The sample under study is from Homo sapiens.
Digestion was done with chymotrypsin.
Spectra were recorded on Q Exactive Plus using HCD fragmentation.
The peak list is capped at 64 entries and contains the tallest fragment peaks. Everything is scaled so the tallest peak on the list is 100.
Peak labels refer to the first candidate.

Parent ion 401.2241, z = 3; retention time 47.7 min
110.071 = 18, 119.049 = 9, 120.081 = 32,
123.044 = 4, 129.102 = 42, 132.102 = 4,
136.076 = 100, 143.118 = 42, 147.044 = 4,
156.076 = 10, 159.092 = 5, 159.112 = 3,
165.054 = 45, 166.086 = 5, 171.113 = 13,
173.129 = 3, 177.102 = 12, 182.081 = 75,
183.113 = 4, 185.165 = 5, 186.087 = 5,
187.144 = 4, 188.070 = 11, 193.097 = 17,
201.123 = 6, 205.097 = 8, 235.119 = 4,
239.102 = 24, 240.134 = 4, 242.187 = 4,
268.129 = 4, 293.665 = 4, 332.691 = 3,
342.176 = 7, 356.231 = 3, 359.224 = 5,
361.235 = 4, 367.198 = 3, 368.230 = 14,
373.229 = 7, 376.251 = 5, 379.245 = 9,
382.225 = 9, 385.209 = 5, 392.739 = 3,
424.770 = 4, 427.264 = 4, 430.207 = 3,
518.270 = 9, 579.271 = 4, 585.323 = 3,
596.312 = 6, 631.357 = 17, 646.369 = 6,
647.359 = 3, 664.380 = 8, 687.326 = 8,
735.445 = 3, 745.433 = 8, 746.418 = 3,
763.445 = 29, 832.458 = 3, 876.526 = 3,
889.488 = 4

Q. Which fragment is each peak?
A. y1 +Y = 182.081; y2 +G = 239.102; b2 +KI = 242.187; b3 +H = 379.245; b6 +PTS = 664.380; b6 2+ = 332.691; b7 +V = 763.445; b7 2+ = 382.225; b8 +I = 876.526; b3-H2O = 361.235; b6-H2O = 646.369; b6-NH3 = 647.359; b7-H2O = 745.433; b7-NH3 = 746.418; a7 = 735.445; int IS-CO = 173.129; int IS-H2O = 183.113; int IS = 201.123; int HP = 235.119; int PTSV = 385.209; int PTSVIS = 585.323; immonium H = 110.071; immonium Y = 136.076

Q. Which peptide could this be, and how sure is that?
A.
  KIHPTSVISGY	0.99